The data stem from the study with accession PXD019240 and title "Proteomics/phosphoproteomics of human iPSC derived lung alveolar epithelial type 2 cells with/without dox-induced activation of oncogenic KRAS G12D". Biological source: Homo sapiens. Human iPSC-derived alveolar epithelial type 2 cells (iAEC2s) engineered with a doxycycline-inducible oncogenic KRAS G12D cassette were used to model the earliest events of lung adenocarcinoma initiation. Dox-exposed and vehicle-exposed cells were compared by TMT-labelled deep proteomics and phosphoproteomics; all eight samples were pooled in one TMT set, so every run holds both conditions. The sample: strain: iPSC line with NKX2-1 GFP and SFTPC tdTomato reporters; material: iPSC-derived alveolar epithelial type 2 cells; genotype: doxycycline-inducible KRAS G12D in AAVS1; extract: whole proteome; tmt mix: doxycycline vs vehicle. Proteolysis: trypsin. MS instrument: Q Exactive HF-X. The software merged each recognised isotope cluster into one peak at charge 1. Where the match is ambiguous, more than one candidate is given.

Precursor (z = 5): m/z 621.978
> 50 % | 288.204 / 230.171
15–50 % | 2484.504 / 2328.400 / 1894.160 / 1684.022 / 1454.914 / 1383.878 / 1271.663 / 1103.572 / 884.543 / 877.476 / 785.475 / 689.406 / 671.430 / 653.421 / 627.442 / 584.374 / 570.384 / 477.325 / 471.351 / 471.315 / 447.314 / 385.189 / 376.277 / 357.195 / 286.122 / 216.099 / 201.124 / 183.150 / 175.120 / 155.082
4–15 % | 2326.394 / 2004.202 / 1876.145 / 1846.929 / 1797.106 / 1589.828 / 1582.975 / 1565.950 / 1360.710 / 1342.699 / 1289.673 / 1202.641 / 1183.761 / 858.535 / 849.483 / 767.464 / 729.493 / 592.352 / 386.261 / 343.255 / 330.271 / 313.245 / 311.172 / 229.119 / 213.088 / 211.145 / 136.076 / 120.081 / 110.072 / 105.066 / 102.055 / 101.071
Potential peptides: {"(tmt)-LQVTNVLSQPLTQATVK(tmt)LEHAK(tmt)": "almost certain"}
Elemental formula: C131[13C]12H244N33[15N]3O39 | Calculated monoisotopic mass: 3104.8530 Da | Intensity explained: 44% | Bond coverage: 16 of 21 | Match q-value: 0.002 | Protein match: Dolichyl-diphosphooligosaccharide--protein glycosyltransferase subunit 2 (RPN2, P04844) | Residues: 290-311 | Residues the ladder does not order: L7-Q9, T15-V16, K17-E19
Marked peaks: 101.071 immonium Q, 102.055 immonium E, 110.072 immonium H, 230.171 tag ion, 343.255 b1, 376.277 y1, 447.314 y2, 471.315 b2, 570.384 b3, 584.374 y3, 653.421 b4-H2O, 671.430 b4, 767.464 b5-H2O, 785.475 b5, 884.543 b6, 1183.761 y6, 1383.878 y8, 1454.914 y9, 1565.950 y10-NH3, 1582.975 y10, 1684.022 y11, 1797.106 y12, 1876.145 y13-H2O, 1894.160 y13, 2004.202 y14-H2O